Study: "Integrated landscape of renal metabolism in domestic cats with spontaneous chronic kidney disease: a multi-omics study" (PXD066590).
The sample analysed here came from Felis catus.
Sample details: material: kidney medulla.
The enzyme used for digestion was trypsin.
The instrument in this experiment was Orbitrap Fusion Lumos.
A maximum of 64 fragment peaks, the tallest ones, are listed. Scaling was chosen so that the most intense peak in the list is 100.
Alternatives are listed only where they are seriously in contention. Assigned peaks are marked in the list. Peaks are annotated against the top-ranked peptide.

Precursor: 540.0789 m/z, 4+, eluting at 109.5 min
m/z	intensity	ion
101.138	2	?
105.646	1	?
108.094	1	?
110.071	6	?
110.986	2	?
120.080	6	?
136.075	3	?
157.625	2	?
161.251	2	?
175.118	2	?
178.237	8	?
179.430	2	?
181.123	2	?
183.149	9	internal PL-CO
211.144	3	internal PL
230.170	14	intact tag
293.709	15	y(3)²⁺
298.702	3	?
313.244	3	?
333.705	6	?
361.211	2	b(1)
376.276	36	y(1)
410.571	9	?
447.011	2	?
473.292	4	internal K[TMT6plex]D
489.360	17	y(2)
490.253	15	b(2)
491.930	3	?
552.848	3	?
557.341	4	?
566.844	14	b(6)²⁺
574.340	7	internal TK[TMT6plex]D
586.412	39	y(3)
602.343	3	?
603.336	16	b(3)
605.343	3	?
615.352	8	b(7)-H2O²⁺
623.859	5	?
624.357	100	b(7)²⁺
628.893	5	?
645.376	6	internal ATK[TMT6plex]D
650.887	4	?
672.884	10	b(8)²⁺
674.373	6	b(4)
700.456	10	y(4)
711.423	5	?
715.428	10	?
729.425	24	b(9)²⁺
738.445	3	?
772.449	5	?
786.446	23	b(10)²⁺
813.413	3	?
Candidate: [TMT6plex]-MEIATK[TMT6plex]DPLNPIK[TMT6plex]
Confidence: 99%
Could also be: n/a
PTMs: a TMT 6/10/11-plex tag on the N-terminus, a TMT 6/10/11-plex tag on K6 and a TMT 6/10/11-plex tag on K13 | Calculated mass: 2156.2847 Da | Precursor error: +0.8 ppm | Explained intensity: 76% | Bond coverage: 11 of 12 | From protein: inorganic diphosphatase (PPA1, A0ABI7YW96) | Protein positions: 58-70 | Observed mass: 2156.286 Da | Order not fixed by the main ion series: T5-K6